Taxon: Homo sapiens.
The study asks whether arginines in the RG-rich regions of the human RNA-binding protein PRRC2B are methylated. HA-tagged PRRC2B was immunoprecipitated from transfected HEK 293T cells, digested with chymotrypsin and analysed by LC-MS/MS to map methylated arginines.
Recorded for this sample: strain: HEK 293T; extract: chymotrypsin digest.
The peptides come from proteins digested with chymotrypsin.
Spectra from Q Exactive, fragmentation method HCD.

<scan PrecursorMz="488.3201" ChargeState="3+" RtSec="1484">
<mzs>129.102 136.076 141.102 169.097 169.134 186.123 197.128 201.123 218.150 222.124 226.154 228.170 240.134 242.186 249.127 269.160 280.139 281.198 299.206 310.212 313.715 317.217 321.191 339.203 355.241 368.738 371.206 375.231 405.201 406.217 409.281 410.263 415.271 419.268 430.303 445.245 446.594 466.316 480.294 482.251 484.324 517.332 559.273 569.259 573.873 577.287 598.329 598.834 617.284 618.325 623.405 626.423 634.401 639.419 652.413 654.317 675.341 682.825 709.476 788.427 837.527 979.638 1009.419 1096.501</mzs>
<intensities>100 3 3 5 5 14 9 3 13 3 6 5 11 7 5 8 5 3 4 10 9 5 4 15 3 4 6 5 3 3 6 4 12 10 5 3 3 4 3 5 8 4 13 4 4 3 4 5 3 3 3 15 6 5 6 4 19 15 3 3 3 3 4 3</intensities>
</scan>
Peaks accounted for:
| m/z | ion |
|---|---|
| 626.42 | y6 |
| 186.12 | b2 |
| 218.15 | y2 |
| 310.21 | internal-PVI |
| 419.27 | b8^2 |
| 313.72 | y6^2 |
| 484.32 | b5 |
| 409.28 | internal-PVIV |
| 430.30 | y4 |
| 317.22 | y3 |
| 169.10 | b2-NH3 |
| 639.42 | y12^2 |
| 573.87 | b11^2 |
| 466.32 | b5-H2O |
| 517.33 | b10^2 |
| 410.26 | b8-H2O^2 |
| 299.21 | y3-H2O |
| 623.41 | b12^2 |
| 709.48 | b7 |
| 837.53 | b8 |
| 979.64 | y9 |
| 355.24 | b7^2 |
| 201.12 | y2-NH3 |
ID: GKGKLPKQPVIVKA (99%)
Chemical formula: C68H123N19O16
Theoretical neutral mass: 1461.9395 Da
Precursor error: -0.7 ppm
Intensity explained: 30%
Protein: Large ribosomal subunit protein uL15 (RPL27A, P46776)
Location: 113-126
Protein's organism: Homo sapiens
Neutral mass: 1461.938 Da
Termini: one end was not made by the enzyme
Residues whose order the peaks leave open: G1-K2, G3-L5, P6-K7, P9-V10, K13-A14